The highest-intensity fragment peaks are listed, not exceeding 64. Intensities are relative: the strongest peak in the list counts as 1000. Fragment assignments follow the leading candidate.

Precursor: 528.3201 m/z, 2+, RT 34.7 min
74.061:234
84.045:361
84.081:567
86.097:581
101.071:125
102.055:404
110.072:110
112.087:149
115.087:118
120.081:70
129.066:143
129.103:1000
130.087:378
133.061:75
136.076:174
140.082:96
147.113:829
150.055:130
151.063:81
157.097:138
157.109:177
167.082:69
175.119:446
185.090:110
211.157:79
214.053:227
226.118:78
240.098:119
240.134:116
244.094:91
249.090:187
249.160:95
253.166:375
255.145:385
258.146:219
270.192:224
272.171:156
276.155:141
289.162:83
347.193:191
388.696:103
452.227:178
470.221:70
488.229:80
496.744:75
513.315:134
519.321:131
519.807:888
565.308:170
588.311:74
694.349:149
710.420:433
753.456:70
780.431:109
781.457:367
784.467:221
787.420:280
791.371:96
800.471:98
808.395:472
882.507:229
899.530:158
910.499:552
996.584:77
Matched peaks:
- y1, 175.12
- y2, 272.17
- y6, 588.31
- y8, 800.47
- y9, 899.53
- b8, 784.47
- y1-18, 157.11
- y2-17, 255.15
- y9-17, 882.51
- p-18^2+, 519.32
- p-17^2+, 519.81
- L/I immonium, 86.10
- R-17 immonium, 112.09
Best match: RVVLASASPR [99%]
Modified residues: none | Formula: C45H82N16O13 | Calculated mass: 1054.6247 Da | Bond coverage: 5 of 9 | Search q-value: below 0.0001 | Neutral mass: 1054.626 Da
Likely co-fragmented peptide: IRPLTEAEK (2+, m/z 528.81): y1 147.11, b2 270.19, y2 276.16, y3 347.19, b6 710.42, b7 781.46, y7 787.42, b8 910.50

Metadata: Species in the dataset: Homo sapiens and Mus musculus. Proteins were proteolysed with trypsin. Instrument used: Q Exactive.